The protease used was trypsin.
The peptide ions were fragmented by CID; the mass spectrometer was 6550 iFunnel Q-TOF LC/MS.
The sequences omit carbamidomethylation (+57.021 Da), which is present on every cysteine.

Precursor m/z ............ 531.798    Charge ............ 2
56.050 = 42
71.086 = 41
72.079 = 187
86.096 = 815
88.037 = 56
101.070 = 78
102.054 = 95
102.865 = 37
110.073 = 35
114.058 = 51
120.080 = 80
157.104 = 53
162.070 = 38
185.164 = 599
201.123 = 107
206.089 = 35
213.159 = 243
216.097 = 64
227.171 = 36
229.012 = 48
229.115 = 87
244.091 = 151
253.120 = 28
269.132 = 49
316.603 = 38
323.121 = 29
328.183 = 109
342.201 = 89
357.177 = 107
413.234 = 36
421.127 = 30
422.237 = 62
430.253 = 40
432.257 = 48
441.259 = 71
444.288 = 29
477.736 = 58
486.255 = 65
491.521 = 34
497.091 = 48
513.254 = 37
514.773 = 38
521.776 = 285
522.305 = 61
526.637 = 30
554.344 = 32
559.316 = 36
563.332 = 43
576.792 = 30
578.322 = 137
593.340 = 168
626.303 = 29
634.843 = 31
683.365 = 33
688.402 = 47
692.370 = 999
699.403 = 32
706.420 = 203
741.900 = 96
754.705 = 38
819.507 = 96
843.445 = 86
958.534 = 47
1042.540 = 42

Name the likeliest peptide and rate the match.
NEILAFLSR
Certainty: 0.98

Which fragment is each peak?
86.096 = imm. L/I | 102.054 = imm. E | 120.080 = imm. F | 216.097 = a2 | 244.091 = b2 | 357.177 = b3 | 522.305 = y4 | 593.340 = y5 | 706.420 = y6 | 819.507 = y7

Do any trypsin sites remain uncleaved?
None were missed.

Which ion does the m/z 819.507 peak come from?
mz=819.507; ion=y7; description=the last 7 residues (ILAFLSR), charge 1+

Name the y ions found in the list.
y4, y5, y6 and y7.

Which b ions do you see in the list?
b2 and b3.